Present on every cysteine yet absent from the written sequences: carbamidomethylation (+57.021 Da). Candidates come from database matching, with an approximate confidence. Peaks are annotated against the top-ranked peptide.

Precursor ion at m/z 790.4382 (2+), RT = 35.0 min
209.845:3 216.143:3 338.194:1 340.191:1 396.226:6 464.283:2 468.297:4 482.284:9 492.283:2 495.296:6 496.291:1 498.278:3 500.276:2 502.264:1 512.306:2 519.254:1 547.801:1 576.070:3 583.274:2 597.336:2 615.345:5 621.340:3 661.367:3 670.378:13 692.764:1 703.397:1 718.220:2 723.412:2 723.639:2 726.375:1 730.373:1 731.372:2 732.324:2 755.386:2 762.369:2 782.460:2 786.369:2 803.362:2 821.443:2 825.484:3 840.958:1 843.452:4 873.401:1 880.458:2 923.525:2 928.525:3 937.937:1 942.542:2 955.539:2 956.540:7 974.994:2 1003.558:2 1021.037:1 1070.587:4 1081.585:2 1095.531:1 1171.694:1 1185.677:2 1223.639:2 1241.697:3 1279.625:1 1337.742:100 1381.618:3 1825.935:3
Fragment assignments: 502.264 y5 | 615.345 y6 | 730.373 y7 | 843.452 y8 | 942.542 y9 | 1070.587 y10 | 1337.742 y13 | 340.191 b3 | 597.336 y6-H2O | 492.283 b5-H2O | 396.226 internal PGLQ | 495.296 internal PGLQV
Likeliest peptide: ELPGLQVLDLSGNPK
Confidence in the match: very strong
Not ruled out: none
Modifications: none; Elemental formula: C70H118N18O23; Precursor error: +0.1 ppm; Bond coverage: 8 of 14; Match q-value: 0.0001; Organism: Homo sapiens; Stretches of unproven order: E1-L2, G4-L5, S11-K15

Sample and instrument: The sample analysed here came from Homo sapiens. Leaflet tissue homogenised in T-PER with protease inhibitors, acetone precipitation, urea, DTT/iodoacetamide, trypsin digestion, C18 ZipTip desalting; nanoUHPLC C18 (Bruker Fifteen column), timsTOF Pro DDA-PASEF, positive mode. The proteins underwent trypsin digestion.